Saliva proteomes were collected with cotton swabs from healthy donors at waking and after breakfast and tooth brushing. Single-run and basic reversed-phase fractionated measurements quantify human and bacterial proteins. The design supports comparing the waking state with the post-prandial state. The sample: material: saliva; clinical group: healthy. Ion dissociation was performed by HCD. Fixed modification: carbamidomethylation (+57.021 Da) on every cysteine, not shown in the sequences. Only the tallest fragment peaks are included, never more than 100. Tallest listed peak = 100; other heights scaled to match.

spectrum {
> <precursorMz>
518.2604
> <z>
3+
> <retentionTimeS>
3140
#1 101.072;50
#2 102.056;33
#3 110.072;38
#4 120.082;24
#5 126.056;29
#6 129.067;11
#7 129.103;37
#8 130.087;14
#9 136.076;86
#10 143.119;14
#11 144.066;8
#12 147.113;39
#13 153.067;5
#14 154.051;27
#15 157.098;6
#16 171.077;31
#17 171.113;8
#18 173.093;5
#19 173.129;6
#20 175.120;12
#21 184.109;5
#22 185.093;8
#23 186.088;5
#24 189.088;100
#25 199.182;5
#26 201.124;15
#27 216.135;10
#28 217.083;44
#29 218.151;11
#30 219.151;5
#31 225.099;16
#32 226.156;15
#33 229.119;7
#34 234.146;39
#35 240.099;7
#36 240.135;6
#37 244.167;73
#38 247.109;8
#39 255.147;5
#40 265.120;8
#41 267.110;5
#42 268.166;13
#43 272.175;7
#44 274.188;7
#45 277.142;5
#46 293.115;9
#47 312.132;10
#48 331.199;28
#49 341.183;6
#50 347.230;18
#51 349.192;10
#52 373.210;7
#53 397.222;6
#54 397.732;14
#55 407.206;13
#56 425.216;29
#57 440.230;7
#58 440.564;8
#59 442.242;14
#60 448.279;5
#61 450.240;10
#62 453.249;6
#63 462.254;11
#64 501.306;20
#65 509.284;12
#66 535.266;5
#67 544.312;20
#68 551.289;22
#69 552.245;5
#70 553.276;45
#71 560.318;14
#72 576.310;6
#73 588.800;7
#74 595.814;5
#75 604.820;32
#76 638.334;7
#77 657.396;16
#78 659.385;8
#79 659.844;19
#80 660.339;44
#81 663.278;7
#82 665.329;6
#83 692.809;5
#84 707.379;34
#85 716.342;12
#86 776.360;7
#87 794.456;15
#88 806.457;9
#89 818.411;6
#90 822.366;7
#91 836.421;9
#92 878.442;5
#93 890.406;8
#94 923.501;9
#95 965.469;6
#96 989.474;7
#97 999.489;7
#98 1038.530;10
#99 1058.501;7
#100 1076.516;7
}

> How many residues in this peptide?
14 residues long.

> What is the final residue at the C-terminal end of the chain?
Lysine, i.e. K.

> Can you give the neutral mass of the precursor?
It comes to 1551.759 Da, via (m/z − 1.00728) × 3.

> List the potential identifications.
SEQGLDEHINVSPK
How sure: very high

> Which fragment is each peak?
101.072 imm Q
102.056 imm E
110.072 imm H
129.103 y1-H2O
130.087 y1-NH3
147.113 y1
157.098 y3-H2O++
189.088 a2
217.083 b2
226.156 y2-H2O
244.167 y2
331.199 y3
397.732 y7++
453.249 y8-H2O++
462.254 y8++
544.312 y5
576.310 y10++
595.814 y11-H2O++
604.820 y11++
657.396 y6
659.844 y12-H2O++
660.339 y12-NH3++
794.456 y7
923.501 y8
1038.530 y9

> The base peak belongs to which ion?
The peak at m/z 189.088 is assigned to a2, which represents the first 2 residues (SE), charge 1+, minus CO.

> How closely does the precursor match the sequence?
Using the theoretical m/z of 518.2582, one obtains an error of +4.2 ppm.

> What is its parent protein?
Sciellin (SCEL, O95171), residues 464 to 477.

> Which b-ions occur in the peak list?
b2.